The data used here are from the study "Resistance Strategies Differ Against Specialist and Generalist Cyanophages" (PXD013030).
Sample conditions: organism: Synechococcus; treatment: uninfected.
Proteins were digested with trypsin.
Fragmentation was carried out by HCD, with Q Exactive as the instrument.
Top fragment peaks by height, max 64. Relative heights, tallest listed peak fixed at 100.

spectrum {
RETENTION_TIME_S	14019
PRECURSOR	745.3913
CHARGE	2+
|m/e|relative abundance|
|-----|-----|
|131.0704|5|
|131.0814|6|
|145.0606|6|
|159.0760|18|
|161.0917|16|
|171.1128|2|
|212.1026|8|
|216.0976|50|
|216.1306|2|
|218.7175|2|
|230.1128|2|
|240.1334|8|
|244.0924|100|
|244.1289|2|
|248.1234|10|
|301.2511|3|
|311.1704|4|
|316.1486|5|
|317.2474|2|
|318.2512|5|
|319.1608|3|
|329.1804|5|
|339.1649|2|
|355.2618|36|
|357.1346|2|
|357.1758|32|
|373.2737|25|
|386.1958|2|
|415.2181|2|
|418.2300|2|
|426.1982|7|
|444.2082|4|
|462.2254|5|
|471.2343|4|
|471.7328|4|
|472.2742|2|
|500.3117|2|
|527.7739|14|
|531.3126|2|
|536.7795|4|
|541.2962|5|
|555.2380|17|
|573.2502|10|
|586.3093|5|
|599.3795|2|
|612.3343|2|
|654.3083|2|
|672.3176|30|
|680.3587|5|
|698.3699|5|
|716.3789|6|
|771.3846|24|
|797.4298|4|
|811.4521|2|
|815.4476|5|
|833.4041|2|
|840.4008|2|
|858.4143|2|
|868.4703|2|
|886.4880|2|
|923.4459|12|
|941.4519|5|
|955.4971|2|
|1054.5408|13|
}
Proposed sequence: [Carbamidomethyl]-DAISEVVSTLVASAA
Estimated confidence: 55%
Could also be: D[Carbamidomethyl]AISEVVSTLVASAA, 15%
Neutral mass: 1488.768 Da
Labelled peaks for the first candidate:
- 131.0814: internal-AS-CO
- 145.0606: a1
- 159.0760: internal-AS
- 161.0917: y2
- 171.1128: internal-VA
- 216.0976: a2
- 230.1128: y3-H2O
- 244.0924: b2
- 248.1234: y3
- 316.1486: internal-SEV
- 319.1608: y4
- 329.1804: a3
- 339.1649: b3-H2O
- 357.1758: b3
- 415.2181: internal-SEVV
- 418.2300: y5
- 426.1982: b4-H2O
- 444.2082: b4
- 531.3126: y6
- 555.2380: b5-H2O
- 573.2502: b5
- 654.3083: b6-H2O
- 672.3176: b6
- 771.3846: b7
- 840.4008: b8-H2O
- 858.4143: b8
- 941.4519: b9-H2O
- 1054.5408: b10-H2O